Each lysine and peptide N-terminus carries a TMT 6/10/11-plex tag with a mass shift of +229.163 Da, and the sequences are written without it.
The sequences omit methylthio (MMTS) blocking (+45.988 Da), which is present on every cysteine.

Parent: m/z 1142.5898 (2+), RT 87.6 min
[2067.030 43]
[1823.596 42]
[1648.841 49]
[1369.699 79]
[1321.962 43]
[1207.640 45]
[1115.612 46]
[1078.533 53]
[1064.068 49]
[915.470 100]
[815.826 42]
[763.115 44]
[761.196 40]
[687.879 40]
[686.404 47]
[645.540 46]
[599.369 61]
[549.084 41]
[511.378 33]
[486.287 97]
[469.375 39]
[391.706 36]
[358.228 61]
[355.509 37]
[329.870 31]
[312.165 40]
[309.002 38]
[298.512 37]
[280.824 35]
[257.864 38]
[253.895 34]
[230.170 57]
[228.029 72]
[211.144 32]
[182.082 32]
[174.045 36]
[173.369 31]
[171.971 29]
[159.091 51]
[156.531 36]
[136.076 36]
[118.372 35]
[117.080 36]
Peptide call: GAAGLSNDYPLAQFFAWAR
Assignment confidence: strong, 90%
PTMs: only the fixed ones
Elemental formula: C104[13C]4H155N26[15N]O28
Calculated monoisotopic mass: 2283.1639 Da
Intensity explained: 33%
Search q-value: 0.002
Taxon: Oryctolagus cuniculus
Neutral mass: 2283.165 Da
Peptide ends: one end was not made by the enzyme
Order not fixed by the main ion series: G1-A2, A3-G4, N7-D8, P10-R19
Annotation:
immonium Y: 136.076
immonium W: 159.091
whole tag: 230.170
b(2): 358.228
b(4): 486.287
b(5): 599.369
b(6): 686.404
b(8): 915.470
b(9): 1078.533
y(11): 1369.699

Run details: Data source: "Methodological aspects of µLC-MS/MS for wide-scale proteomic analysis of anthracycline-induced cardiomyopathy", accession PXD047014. The specimen is from Oryctolagus cuniculus. Recorded for this sample: strain: New Zealand White; material: left ventricular myocardium; tmt channels: daunorubicin-treated and saline control, 3 animals each. Protease for the digest: trypsin. The peptide ions were fragmented by HCD; the mass spectrometer was Q Exactive.